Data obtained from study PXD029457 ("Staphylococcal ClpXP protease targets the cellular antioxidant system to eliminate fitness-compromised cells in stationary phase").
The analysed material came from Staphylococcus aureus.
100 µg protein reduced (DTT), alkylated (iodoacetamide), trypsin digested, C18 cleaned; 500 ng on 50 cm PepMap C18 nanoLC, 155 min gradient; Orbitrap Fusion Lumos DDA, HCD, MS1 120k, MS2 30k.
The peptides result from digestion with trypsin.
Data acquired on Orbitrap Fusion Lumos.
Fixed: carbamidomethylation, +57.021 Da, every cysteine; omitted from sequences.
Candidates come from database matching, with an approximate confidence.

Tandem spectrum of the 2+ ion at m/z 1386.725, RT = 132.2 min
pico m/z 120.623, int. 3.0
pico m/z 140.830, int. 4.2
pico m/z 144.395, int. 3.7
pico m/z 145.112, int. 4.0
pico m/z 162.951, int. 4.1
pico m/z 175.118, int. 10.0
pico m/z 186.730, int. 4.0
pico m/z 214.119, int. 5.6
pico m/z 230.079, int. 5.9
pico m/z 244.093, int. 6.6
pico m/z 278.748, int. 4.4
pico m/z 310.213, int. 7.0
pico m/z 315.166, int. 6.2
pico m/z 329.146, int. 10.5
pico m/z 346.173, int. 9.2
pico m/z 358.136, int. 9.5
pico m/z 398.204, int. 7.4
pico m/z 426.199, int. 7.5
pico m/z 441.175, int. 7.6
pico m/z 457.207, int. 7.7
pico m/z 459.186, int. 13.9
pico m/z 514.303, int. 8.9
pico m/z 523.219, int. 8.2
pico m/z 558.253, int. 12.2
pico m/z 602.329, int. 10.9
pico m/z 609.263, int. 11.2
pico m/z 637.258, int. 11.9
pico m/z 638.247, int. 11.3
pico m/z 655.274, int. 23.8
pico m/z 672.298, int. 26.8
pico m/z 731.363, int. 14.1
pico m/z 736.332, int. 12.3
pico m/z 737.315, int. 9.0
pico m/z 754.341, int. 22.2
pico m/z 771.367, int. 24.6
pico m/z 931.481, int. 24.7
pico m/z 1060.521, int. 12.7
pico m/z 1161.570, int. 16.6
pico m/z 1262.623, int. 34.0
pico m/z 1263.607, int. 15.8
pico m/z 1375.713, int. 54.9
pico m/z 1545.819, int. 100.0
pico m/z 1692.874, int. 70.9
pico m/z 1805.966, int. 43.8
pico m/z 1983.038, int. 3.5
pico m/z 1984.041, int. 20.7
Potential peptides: {"VNDQTNVPVIFGILTTESIEQAVER": "99%"}
PTMs: none; Chemical formula: C121H198N32O42; Share of listed intensity explained: 81%; Cleavages seen: 17 of 24; Species: Staphylococcus aureus; Observed mass: 2771.435 Da; Residues whose order the peaks leave open: V1-N2, P8-V9, G12-I13, S18-I19, Q21-E24
Identified fragments:
  175.12 y1
  214.12 b2
  230.08 int ND
  244.09 int DQ
  310.21 int PVI
  315.17 int TNV
  329.15 b3
  358.14 int NDQ
  457.21 b4
  459.19 int NDQT
  514.30 int PVIFG
  558.25 b5
  602.33 y5
  655.27 b6-17
  672.30 b6
  731.36 y6
  754.34 b7-17
  771.37 b7
  931.48 y8
  1060.52 y9
  1161.57 y10
  1262.62 y11
  1375.71 y12
  1545.82 y14
  1692.87 y15
  1805.97 y16
  1984.04 y18-18